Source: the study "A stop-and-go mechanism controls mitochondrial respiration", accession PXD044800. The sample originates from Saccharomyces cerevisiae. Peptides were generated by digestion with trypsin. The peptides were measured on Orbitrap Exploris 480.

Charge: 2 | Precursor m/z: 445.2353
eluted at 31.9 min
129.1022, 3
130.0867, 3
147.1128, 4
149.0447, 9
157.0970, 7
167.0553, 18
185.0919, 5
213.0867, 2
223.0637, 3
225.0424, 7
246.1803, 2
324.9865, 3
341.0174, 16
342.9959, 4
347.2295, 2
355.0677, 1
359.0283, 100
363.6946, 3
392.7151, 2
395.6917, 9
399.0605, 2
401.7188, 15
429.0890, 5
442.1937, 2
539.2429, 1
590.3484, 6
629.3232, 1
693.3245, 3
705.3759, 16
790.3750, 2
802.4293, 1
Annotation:
- 147.1128: y1
- 246.1803: y2
- 347.2295: y3
- 590.3484: y6
- 705.3759: y7
- 802.4293: y8
- 401.7188: y8(2+)
- 185.0919: b2
- 129.1022: y1-H2O
- 130.0867: y1-NH3
- 392.7151: y8-H2O(2+)
- 157.0970: a2
Candidate: SPDGSVTVK 99%
PTMs: none
Formula: C37H64N10O15
Calculated monoisotopic mass: 888.4553 Da